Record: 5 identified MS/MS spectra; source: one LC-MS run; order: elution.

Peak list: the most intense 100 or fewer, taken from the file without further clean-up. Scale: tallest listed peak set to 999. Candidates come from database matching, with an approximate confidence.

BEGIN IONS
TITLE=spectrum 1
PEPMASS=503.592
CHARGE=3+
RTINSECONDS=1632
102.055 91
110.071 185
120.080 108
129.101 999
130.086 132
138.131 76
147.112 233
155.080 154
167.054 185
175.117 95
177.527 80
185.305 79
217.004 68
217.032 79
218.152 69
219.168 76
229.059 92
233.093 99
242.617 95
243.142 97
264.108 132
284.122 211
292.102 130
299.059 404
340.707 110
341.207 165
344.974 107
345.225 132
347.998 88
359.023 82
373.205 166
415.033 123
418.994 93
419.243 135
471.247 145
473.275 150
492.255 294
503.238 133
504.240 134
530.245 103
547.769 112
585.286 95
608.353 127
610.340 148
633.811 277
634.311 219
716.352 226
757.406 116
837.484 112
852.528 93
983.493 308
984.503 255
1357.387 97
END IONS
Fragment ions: 175.12 [y1], 345.23 [y3], 473.28 [y4], 610.34 [y5], 757.41 [y6], 983.49 [y8], 492.26 [y8^2], 585.29 [y10^2], 633.81 [y11^2], 243.14 [b2], 547.77 [y9-18^2], 284.12 [int(PGE)], 102.06 [imm. E], 110.07 [imm. H], 120.08 [imm. F], 634.31 [y11^2+i], 984.50 [y8+i]
Proposed peptides:
#1 KNPGEPEFHQAVR (99%)
Backbone bonds with an ion: 8 of 12
Protein's organism: Blautia producta
Measured neutral mass: 1507.754 Da

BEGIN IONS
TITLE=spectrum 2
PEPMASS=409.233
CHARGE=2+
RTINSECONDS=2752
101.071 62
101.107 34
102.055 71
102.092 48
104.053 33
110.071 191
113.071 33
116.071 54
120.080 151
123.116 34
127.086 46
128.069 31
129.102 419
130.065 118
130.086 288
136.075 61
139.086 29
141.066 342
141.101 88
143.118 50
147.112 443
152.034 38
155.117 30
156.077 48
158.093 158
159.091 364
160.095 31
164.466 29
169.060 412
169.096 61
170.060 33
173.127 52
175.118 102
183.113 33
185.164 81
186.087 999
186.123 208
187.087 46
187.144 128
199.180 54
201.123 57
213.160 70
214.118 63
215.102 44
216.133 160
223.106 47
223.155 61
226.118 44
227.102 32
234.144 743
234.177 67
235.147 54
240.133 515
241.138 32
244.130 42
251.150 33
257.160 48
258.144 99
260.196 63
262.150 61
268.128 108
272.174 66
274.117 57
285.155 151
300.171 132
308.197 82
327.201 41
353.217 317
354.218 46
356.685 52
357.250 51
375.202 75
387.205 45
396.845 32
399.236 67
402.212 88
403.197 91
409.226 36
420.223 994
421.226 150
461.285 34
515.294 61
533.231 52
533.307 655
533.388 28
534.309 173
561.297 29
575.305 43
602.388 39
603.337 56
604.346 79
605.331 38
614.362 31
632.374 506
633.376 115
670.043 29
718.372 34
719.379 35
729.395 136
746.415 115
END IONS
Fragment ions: 147.11 [y1], 234.14 [y2], 420.22 [y3], 533.31 [y4], 632.37 [y5], 746.42 [y6], 186.09 [b2], 285.16 [b3], 129.10 [y1-18], 130.09 [y1-17], 216.13 [y2-18], 402.21 [y3-18], 403.20 [y3-17], 515.29 [y4-18], 614.36 [y5-18], 729.40 [y6-17], 169.06 [b2-17], 268.13 [b3-17], 158.09 [a2], 257.16 [a3], 185.16 [int(VL-28)], 186.12 [int(NV-28)], 213.16 [int(VL)], 214.12 [int(NV)], 272.17 [int(LW-28)], 274.12 [int(WS)], 300.17 [int(LW)], 327.20 [int(NVL)], 399.24 [int(VLW)], 101.11 [imm. K], 159.09 [imm. W], 160.10 [imm. W+i], 235.15 [y2+i], 421.23 [y3+i], 534.31 [y4+i], 633.38 [y5+i]
Proposed peptides:
#1 ANVLWSK (99%)
Backbone bonds with an ion: 6 of 6
Protein's organism: Blautia producta
Measured neutral mass: 816.451 Da

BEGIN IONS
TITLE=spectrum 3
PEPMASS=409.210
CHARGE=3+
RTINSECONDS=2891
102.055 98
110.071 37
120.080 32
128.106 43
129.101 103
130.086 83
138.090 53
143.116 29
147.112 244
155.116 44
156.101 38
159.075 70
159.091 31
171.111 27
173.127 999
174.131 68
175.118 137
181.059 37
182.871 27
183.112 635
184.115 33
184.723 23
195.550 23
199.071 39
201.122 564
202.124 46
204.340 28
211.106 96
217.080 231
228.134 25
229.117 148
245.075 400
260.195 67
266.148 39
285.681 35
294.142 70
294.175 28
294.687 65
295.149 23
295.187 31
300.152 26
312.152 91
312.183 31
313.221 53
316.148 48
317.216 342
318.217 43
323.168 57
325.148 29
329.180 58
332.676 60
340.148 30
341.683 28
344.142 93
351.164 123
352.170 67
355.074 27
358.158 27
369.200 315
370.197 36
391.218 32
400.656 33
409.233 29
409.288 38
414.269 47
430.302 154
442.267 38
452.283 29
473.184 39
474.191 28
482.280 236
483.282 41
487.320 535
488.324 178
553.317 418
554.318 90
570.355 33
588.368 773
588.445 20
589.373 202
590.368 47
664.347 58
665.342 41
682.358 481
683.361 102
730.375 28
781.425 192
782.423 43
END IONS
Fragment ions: 175.12 [y1], 369.20 [y3], 482.28 [y4], 553.32 [y5], 682.36 [y6], 341.68 [y6^2], 781.43 [y7], 391.22 [y7^2], 201.12 [b2], 316.15 [b3], 295.15 [y2-17], 664.35 [y6-18], 332.68 [y6-18^2], 183.11 [b2-18], 173.13 [a2], 143.12 [int(IG-28)], 171.11 [int(IG)], 217.08 [int(DE-28)], 229.12 [int(LD)], 245.08 [int(DE)], 300.15 [int(VEA)], 340.15 [int(LDE-18)], 344.14 [int(DEV)], 358.16 [int(LDE)], 473.18 [int(DEVE)], 102.06 [imm. E], 110.07 [imm. H], 174.13 [a2+i], 184.12 [b2-18+i], 202.12 [b2+i], 483.28 [y4+i], 554.32 [y5+i], 683.36 [y6+i], 782.42 [y7+i]
Proposed peptides:
#1 SLDEVEAIGHR (99%)
Backbone bonds with an ion: 8 of 10
Protein's organism: Blautia producta
Measured neutral mass: 1224.608 Da

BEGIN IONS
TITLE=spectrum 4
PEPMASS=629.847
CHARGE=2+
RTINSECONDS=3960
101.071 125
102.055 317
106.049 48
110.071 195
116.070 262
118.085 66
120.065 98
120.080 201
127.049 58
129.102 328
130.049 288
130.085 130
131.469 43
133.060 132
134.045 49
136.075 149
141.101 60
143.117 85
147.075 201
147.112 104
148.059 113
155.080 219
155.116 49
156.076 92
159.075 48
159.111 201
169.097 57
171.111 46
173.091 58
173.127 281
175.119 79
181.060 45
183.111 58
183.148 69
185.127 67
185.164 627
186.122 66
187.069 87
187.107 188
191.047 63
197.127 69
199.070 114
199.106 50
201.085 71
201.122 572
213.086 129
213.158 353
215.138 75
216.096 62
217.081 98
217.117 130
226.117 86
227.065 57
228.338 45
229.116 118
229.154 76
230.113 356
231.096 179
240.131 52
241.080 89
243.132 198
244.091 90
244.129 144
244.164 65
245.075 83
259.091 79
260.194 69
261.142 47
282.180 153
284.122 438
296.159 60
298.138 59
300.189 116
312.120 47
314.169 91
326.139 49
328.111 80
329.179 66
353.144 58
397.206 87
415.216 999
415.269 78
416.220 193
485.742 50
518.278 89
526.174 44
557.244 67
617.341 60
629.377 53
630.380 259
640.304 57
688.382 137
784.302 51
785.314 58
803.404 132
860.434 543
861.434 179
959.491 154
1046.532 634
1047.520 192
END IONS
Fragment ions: 147.11 [y1], 260.19 [y2], 518.28 [y4], 617.34 [y5], 688.38 [y6], 803.40 [y7], 860.43 [y8], 959.49 [y9], 1046.53 [y10], 213.16 [b2], 300.19 [b3], 129.10 [y1-18], 130.09 [y1-17], 282.18 [b3-18], 185.16 [a2], 226.12 [int(SVG-18)], 244.09 [int(GDA)], 244.13 [int(SVG)], 102.06 [imm. E], 861.43 [y8+i]
Proposed peptides:
#1 IVSVGDAVEEIK (99%)
Backbone bonds with an ion: 9 of 11
Protein's organism: Blautia producta
Measured neutral mass: 1257.679 Da

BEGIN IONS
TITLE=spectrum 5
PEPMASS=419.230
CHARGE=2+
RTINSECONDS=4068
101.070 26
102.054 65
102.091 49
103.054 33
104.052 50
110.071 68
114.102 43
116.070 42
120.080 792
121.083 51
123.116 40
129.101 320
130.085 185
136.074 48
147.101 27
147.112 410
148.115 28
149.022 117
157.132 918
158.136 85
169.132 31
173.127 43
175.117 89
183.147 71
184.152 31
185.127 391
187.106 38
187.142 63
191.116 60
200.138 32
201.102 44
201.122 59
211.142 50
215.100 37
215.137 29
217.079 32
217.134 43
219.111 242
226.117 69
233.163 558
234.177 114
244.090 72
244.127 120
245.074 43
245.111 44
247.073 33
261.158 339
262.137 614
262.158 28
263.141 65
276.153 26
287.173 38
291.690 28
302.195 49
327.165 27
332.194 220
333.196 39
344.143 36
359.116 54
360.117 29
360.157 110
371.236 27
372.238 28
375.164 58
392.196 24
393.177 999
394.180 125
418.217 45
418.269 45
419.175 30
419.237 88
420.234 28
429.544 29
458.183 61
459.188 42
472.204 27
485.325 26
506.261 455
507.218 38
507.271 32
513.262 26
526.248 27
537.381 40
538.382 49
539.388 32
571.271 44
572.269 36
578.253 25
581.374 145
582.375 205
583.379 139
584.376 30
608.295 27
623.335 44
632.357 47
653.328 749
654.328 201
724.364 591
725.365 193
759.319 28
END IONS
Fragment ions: 147.11 [y1], 262.14 [y2], 393.18 [y3], 506.26 [y4], 653.33 [y5], 327.17 [y5^2], 724.36 [y6], 185.13 [b2], 332.19 [b3], 129.10 [y1-18], 130.09 [y1-17], 244.13 [y2-18], 245.11 [y2-17], 375.16 [y3-18], 157.13 [a2], 191.12 [int(AF-28)], 219.11 [int(AF)], 233.16 [int(FI-28)], 247.07 [int(MD)], 261.16 [int(FI)], 360.16 [int(IMD)], 392.20 [int(FIM)], 104.05 [imm. M], 120.08 [imm. F], 121.08 [imm. F+i], 148.12 [y1+i], 158.14 [a2+i], 262.16 [int(FI)+i], 263.14 [y2+i], 333.20 [b3+i], 394.18 [y3+i], 654.33 [y5+i], 725.37 [y6+i]
Proposed peptides:
#1 LAFIMDK (99%)
Backbone bonds with an ion: 6 of 6
Protein's organism: Blautia producta
Measured neutral mass: 836.445 Da

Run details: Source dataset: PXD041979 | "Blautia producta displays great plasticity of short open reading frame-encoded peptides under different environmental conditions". This sample is of Blautia producta ATCC 27340 = DSM 2950 origin. Cells were lysed by freeze-thaw in guanidine buffer. Large proteins were depleted by ACN precipitation with NaCl/TFA (acidic) or TEAB (basic). Samples were trypsin-digested for bottom-up C18 nanoLC-MS/MS (Q Exactive Plus, DDA HCD) or run intact by top-down C4 LC-FAIMS-MS/MS (Orbitrap Fusion Lumos). Recorded for this sample: strain: DSM 2950; genome: CP039126; material: cells; time: exponential phase; medium: YCFA; extract: low-molecular-weight fraction, basic depletion (ACN/TEAB). Proteins were subjected to digestion with trypsin. Frag. method: HCD.